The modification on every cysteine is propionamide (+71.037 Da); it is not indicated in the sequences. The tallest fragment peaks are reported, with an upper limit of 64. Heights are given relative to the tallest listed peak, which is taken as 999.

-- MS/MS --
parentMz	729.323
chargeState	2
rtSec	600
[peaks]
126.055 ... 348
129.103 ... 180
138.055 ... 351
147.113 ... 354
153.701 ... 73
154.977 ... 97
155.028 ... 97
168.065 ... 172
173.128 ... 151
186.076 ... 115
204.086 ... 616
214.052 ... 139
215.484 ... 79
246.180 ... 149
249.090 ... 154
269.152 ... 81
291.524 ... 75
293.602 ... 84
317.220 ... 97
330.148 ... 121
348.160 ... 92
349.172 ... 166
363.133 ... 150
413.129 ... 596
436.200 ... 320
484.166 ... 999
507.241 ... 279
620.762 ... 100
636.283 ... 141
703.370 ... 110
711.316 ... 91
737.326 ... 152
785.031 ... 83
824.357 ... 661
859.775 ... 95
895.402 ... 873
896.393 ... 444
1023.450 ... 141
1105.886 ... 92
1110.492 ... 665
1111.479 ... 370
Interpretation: VTM(ox)SQASTEASSDK
Certainty: 99%
Mods: oxidation on M3; Calculated monoisotopic mass: 1456.6352 Da; Explained intensity: 46%; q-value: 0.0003; Observed mass: 1456.631 Da; Stretches of unproven order: V1-M3, S12-D13
Peak assignments: y_1-H2O (129.10) | y_1 (147.11) | a_2 (173.13) | internal-TM(ox) (249.09) | b_3-H2O (330.15) | b_3 (348.16) | y_3 (349.17) | internal-M(ox)SQ (363.13) | y_4 (436.20) | y_5 (507.24) | y_12-NH3^2+ (620.76) | y_6 (636.28) | y_7 (737.33) | y_8 (824.36) | y_9 (895.40) | y_10 (1023.45) | y_11 (1110.49)

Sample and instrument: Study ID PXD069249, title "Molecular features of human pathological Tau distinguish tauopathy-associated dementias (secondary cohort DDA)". Origin (species): Homo sapiens. Pathological Tau was isolated from post-mortem brain tissue of people with different tauopathies to find disease-specific molecular features. This subset compares progressive supranuclear palsy, corticobasal degeneration and Pick's disease in one brain region (Brodmann area 39). The sample: material: brain tissue, Brodmann area 39; extract: sarkosyl-insoluble fraction; clinical group: corticobasal degeneration. Proteins were cut into peptides with trypsin. Fragment spectra were generated by HCD and measured on Q Exactive HF.